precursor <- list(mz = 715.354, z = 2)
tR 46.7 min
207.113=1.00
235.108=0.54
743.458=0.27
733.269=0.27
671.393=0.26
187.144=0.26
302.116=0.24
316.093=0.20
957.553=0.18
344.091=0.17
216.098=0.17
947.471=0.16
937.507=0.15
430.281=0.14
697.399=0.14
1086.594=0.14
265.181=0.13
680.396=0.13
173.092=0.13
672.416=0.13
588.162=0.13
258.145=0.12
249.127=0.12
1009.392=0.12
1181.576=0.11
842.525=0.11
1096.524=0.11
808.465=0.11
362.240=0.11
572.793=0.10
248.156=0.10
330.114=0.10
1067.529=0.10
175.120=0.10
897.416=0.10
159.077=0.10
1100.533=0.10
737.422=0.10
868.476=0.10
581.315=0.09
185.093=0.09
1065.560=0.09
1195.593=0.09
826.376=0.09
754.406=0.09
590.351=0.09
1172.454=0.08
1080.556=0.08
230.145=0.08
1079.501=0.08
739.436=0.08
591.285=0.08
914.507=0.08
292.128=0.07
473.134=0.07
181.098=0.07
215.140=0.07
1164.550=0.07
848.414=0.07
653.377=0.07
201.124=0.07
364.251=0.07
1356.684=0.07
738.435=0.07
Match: SFVDK(+4)VGESNNMV [0.99]
PTMs: a SILAC label on K5
Chemical formula: C60H92[2H]4N16O22S
Bond coverage: 6 of 12
Protein: Vesicle transport protein GOT1B (GOLT1B, Q9Y3E0)
Ions assigned: {"207.113": "a(2)", "235.108": "b(2)", "249.127": "y(2)", "591.285": "b(11)++", "680.396": "b(6)", "737.422": "b(7)", "1067.529": "b(10)", "1079.501": "y(10)-NH3", "1096.524": "y(10)", "1164.550": "b(11)-NH3", "1181.576": "b(11)", "1195.593": "y(11)"}

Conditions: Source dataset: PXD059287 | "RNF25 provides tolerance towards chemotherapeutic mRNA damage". Biological source: Homo sapiens. Sample details: strain: HAP1; material: cells; dose: 5 µM; time: 4 hours; extract: diGly (ubiquitin remnant) peptide enrichment. Proteolysis: trypsin. Acquired on Q Exactive Plus with HCD.